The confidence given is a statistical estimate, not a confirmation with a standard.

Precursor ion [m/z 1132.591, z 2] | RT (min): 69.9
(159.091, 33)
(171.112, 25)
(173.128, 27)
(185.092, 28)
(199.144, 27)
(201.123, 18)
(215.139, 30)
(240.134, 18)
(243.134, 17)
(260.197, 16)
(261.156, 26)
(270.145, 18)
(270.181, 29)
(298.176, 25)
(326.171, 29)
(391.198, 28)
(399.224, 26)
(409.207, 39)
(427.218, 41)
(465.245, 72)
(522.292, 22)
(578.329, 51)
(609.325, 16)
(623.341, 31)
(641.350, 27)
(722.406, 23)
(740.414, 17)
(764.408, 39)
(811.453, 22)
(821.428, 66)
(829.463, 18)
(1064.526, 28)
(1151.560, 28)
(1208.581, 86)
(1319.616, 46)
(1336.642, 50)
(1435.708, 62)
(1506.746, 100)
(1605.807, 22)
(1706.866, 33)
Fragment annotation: 261.156 y2 +NK | 465.245 y4 +GF | 578.329 y5 +L | 764.408 y6 +W | 821.428 y7 +G | 1064.526 y9 +GW | 1151.560 y10 +S | 1208.581 y11 +G | 1336.642 y12 +Q | 1435.708 y13 +V | 1506.746 y14 +A | 1605.807 y15 +V | 1706.866 y16 +T | 243.134 b2 +EL | 829.463 b8 | 391.198 y3-NH3 | 1319.616 y12-NH3 | 326.171 b3-H2O | 427.218 b4-H2O | 641.350 b6-H2O | 740.414 b7-H2O | 811.453 b8-H2O | 215.139 a2 | 171.112 internal-VA | 173.128 internal-TV-CO | 201.123 internal-TV | 270.181 internal-VAV | 159.091 W immonium
Rank 1: ELTTLTVAVQGSGWGWLGFNK
Posterior probability: 99%
Other candidates: none close
Mods: none
Molecular formula: C105H158N26O30
Theoretical neutral mass: 2263.1637 Da
Share of listed intensity explained: 79%
Bond coverage: 14 of 20
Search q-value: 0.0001
Precursor neutral mass: 2263.167 Da

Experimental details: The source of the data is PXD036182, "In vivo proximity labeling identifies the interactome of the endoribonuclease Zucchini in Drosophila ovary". The sample analysed here came from Drosophila melanogaster. Sample details: material: ovary; genotype: transgenic Zucchini-TurboID; treatment: bait: Zucchini-TurboID; extract: streptavidin-enriched biotinylated peptides. The protease here was trypsin. Acquisition: HCD on Orbitrap Eclipse.